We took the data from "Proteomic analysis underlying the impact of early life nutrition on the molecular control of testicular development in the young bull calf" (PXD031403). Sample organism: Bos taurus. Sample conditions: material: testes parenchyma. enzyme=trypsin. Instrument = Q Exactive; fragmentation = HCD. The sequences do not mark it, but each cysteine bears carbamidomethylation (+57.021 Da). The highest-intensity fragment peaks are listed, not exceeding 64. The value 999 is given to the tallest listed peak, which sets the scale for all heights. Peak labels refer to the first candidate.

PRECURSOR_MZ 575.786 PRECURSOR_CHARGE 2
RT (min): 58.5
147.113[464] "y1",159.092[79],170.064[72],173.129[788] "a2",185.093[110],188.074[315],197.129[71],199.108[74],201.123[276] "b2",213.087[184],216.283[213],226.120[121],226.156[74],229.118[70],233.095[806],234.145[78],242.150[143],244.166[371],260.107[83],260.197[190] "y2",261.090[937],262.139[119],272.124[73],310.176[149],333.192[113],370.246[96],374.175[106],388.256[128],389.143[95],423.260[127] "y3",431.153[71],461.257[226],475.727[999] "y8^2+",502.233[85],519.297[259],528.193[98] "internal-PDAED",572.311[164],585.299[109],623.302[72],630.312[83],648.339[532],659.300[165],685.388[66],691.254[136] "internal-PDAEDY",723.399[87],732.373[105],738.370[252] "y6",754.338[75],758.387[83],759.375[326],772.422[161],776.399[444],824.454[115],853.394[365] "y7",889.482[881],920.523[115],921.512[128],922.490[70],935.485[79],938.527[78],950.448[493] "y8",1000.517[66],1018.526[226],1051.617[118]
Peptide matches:
- SLPDAEDYIK (0.95)
Modifications: none
Explained intensity: 30%
Bond coverage: 6 of 9
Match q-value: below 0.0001
Protein: Cartilage-associated protein (CRTAP, E1BJ75)
Position in protein: 190-199
Organism: Bos taurus
Observed mass: 1149.557 Da
Apparently also in the isolation window: MEIQEMQLK (2+), giving b2 261.09; b3 374.18; y3 388.26; b4 502.23; y4 519.30; y5 648.34; y6 776.40; y7 889.48; y8 1018.53